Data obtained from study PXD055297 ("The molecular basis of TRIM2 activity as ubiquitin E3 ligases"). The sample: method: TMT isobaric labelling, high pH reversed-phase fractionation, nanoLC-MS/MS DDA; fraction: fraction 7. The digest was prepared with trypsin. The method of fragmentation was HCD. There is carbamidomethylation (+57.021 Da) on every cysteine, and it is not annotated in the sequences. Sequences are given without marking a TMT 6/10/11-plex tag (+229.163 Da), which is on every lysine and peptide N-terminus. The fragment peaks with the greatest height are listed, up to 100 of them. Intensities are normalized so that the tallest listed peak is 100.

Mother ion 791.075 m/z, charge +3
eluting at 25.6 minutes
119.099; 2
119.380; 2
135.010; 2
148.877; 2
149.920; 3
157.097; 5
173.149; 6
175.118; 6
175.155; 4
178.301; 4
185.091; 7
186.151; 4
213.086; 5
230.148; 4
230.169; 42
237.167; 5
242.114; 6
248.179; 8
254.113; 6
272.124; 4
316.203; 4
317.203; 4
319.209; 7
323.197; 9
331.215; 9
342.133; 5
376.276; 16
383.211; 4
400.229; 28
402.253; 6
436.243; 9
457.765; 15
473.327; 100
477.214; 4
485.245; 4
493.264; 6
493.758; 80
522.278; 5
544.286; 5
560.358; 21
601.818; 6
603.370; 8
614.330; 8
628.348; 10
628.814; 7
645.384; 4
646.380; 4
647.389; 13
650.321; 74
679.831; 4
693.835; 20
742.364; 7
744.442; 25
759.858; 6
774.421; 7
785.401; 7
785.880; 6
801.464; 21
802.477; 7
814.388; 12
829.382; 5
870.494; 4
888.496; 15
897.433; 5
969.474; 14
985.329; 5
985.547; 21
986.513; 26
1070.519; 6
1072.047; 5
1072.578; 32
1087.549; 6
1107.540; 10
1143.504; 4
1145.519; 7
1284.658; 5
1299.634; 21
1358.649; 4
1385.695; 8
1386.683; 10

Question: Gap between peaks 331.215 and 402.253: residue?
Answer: Subtraction gives 71.038, which matches the residue mass of alanine (A) (71.037).

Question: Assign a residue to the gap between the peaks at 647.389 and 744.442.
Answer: The spacing of 97.053 matches proline (P), whose residue mass is 97.053.

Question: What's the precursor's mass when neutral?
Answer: Evaluating 3 × (m/z − 1.00728) gives 2370.203 Da.

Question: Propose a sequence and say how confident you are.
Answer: TASRPEDTPDSPSGPSSPK
Chance of being right: 99%

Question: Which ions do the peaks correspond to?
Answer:
157.097	internal SP-28
185.091	internal SP
213.086	internal PD
230.169	tag ion
237.167	y_2(2+)
242.114	internal PSG
254.113	internal SPS-18
272.124	internal SPS
323.197	b_4(2+)
331.215	b_1
376.276	y_1
402.253	b_2
436.243	b_6(2+)
473.327	y_2
485.245	b_7-17(2+)
493.758	b_7(2+)
544.286	b_8(2+)
560.358	y_3
645.384	b_4
647.389	y_4
650.321	b_10(2+)
693.835	b_11(2+)
742.364	b_12(2+)
744.442	y_5
785.401	p-17(3+)
785.880	b_13(2+)
801.464	y_6
814.388	b_14(2+)
870.494	y_7-18
888.496	y_7
897.433	b_16-18(2+)
969.474	b_7-17
985.547	y_8
986.513	b_7
1070.519	b_8-17
1072.578	y_9
1087.549	b_8
1284.658	y_11
1299.634	b_10
1385.695	y_12

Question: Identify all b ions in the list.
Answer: b1, b2, b4, b6, b7, b8, b10, b11, b12, b13 and b14.